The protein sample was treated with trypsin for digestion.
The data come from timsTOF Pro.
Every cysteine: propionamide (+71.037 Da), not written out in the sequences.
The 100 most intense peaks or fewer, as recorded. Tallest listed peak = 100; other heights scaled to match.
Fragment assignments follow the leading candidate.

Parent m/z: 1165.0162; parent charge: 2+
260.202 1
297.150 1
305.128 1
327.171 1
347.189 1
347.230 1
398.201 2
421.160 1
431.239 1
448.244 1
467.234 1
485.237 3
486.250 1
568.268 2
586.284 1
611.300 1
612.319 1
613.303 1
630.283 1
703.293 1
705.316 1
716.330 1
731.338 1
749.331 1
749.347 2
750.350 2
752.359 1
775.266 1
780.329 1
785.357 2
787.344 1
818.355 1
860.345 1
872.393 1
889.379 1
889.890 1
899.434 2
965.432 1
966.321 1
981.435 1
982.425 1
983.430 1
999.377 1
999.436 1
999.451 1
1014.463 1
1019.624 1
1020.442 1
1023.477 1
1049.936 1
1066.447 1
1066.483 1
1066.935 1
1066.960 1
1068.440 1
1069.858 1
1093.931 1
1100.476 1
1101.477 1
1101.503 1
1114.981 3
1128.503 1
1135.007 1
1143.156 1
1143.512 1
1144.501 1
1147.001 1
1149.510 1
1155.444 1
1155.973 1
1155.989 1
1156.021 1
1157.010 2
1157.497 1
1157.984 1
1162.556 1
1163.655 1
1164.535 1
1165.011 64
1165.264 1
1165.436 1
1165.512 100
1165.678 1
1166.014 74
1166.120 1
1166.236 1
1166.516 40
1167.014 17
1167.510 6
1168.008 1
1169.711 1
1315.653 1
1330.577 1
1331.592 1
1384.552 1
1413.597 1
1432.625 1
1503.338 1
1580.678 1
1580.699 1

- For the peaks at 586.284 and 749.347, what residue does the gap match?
  The match is tyrosine (Y): gap 163.063, residue mass 163.063.

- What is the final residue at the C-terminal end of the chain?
  Lysine, K.

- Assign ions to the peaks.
  - precursor 2+ isotope, 1165.51
- precursor 2+ 2nd isotope, 1166.01
- precursor 2+, 1165.01
- precursor 2+ 3rd isotope, 1166.52
- b5, 485.24
- y6, 785.36
- b7, 749.35
- b4, 398.20
- b6-H2O, 568.27
- b6, 586.28
- y3, 347.19
- y4, 448.24
- b9, 999.44
- b7-H2O, 731.34
- b10, 1128.50
- b8-H2O, 818.36
- b9-NH3, 982.43
- y13, 1580.68
- b9-NH3 isotope, 983.43
- y5, 611.30
- b13-H2O, 1413.60
- y11, 1330.58
- precursor-H2O 2+, 1156.02
- b3, 327.17
- y11 isotope, 1331.59
- y9 isotope, 1101.48
- b9-H2O, 981.44
- y9, 1100.48

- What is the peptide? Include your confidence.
  1. TPQASTYSYETSDLCYTAEK - 0.95

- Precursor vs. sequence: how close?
  The calculated m/z comes out at 1165.0125, for an error of +3.2 ppm.

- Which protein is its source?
  Microtubule-associated protein 1B (MAP1B, P46821), residues 2051 to 2070.

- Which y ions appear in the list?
  y3, y4, y5, y6, y9, y11 and y13.

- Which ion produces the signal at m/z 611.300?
  The peak at m/z 611.300 belongs to y5, i.e. the last 5 residues (YTAEK), charge 1+.